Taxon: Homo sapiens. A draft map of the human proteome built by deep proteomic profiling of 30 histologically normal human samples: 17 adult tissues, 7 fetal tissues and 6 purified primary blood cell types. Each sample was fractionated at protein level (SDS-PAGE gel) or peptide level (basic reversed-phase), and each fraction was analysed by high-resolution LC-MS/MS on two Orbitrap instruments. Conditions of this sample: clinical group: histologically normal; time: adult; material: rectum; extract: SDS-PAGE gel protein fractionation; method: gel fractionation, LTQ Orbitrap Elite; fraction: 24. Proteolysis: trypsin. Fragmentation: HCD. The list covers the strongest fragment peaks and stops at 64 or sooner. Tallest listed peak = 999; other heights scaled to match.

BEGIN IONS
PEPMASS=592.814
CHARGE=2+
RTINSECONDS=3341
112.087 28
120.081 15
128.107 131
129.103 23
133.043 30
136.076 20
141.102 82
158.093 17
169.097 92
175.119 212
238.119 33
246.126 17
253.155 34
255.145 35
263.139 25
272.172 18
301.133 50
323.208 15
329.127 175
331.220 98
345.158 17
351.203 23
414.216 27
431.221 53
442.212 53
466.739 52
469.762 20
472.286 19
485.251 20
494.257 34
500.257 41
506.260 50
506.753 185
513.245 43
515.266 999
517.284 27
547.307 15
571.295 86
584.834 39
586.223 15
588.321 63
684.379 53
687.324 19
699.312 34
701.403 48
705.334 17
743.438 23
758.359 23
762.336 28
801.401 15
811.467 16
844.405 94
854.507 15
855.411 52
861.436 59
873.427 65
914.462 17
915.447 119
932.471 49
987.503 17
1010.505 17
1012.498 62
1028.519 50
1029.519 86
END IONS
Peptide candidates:
1. (+42.01)-IPAC(+57.02)IAGERR (firm)
Mods: acetylation on the N-terminus and carbamidomethylation on C4; Formula: C49H85N17O15S; Calculated mass: 1183.6132 Da; Bonds covered: 8 of 9; Precursor neutral mass: 1183.613 Da; Stretches of unproven order: G7-E8
Ions assigned:
112.087: R-NH3 immonium
128.107: a1
133.043: C(cam) immonium
141.102: int PA-CO
158.093: y1-NH3
169.097: int PA
175.119: y1
253.155: b2
329.127: int PAC(+57.02)
331.220: y2
345.158: int AC(+57.02)I
351.203: y6++
431.221: y7++
442.212: int PAC(+57.02)I
466.739: y8++
500.257: y4-NH3
506.260: y9-H2O++
506.753: y9-NH3++
513.245: int PAC(+57.02)IA
515.266: y9++
517.284: y4
571.295: y5-NH3
588.321: y5
684.379: y6-NH3
701.403: y6
844.405: y7-NH3
861.436: y7
914.462: y8-H2O
915.447: y8-NH3
932.471: y8
1010.505: b9
1012.498: y9-NH3
1029.519: y9